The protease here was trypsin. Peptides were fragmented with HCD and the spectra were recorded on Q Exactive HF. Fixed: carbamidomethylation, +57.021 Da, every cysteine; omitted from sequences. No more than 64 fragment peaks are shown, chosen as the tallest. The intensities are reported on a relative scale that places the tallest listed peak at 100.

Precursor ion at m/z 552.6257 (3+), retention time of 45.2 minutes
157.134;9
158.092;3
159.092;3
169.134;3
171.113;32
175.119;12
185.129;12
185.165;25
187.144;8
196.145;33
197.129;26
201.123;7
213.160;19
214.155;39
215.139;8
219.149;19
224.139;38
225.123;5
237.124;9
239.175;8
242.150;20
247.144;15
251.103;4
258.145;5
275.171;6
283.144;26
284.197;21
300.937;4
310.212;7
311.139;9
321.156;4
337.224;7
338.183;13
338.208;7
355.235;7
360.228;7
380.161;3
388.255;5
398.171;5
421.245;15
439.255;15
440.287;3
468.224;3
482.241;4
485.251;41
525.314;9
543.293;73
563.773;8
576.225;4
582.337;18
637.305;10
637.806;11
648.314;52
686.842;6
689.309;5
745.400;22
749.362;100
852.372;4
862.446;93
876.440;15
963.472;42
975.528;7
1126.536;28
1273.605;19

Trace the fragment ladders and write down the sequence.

Precursor record: m/z 552.6257 | charge 3+ | neutral mass 1654.855 Da.

Starting from water plus a proton (19.018), the y series reads from the C-terminus:
y2 275.171: +256.153 = a mass that would fit K + Q
y3 388.255: +113.084 = L/I
y4 525.314: +137.059 = H
y5 582.337: +57.023 = G
y6 745.400: +163.063 = Y
y7 876.440: +131.040 = M
y8 963.472: +87.032 = S
y9 1126.536: +163.064 = Y
y10 1273.605: +147.069 = F
The last y ion falls 382.26 short of MH+, which corresponds to an unassigned stretch

b-ion series, N-terminus onward, starting at 1.007 (a proton):
b2 171.113: +170.106 = a mass that would fit A + V, or G + L/I
b3 284.197: +113.084 = L/I

Given the precursor mass, the b ion at 284.197 and the y ion at 1273.605 break bonds that are 99.07 apart: V

What the steps support is [170.106 Da]LVFYSMYGHL[256.153 Da]; they leave the rest open. I and L are not distinguished.

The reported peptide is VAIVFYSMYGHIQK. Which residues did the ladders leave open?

- VA: calculated 170.106, observed 170.106
- QK: calculated 256.154, observed 256.153
Peptide mass: 1654.854 Da (calculated).

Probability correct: 99%
Fragment matches: 171.113 b2 | 258.145 y2-17 | 275.171 y2 | 284.197 b3 | 360.228 int. IVF | 380.161 int. FYS-18 | 388.255 y3 | 398.171 int. FYS | 482.241 y8^2+ | 525.314 y4 | 563.773 y9^2+ | 582.337 y5 | 637.305 y10^2+ | 637.806 y10^2+ isotope | 686.842 y11^2+ | 745.400 y6 | 876.440 y7 | 963.472 y8 | 1126.536 y9 | 1273.605 y10